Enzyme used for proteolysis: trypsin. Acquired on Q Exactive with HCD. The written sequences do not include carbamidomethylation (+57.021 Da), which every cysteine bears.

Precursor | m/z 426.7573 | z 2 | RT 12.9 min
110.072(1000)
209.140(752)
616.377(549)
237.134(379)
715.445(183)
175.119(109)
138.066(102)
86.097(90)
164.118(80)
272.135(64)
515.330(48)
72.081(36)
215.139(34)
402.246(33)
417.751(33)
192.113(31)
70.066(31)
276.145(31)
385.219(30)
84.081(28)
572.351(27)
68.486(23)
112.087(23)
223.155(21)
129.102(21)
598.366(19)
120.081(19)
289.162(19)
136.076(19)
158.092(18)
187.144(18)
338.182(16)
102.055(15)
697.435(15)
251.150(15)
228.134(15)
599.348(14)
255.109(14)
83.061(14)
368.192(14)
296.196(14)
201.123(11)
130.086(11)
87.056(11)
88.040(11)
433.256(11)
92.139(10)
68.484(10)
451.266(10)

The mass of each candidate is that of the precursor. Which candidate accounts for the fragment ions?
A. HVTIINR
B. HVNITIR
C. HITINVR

A fits best.

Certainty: high
Assigned peaks: 72.081 [Imm-V] | 86.097 [Imm-L/I] | 87.056 [Imm-N] | 110.072 [Imm-H] | 112.087 [Imm-R-NH3] | 158.092 [y1-NH3] | 175.119 [y1] | 187.144 [int(TI-CO)] | 201.123 [int(VT)] | 209.140 [a2] | 215.139 [int(TI)] | 228.134 [int(IN)] | 237.134 [b2] | 272.135 [y2-NH3] | 289.162 [y2] | 338.182 [b3] | 385.219 [y3-NH3] | 402.246 [y3] | 417.751 [p-H2O++] | 433.256 [b4-H2O] | 451.266 [b4] | 515.330 [y4] | 598.366 [y5-H2O] | 599.348 [y5-NH3] | 616.377 [y5] | 697.435 [y6-H2O] | 715.445 [y6]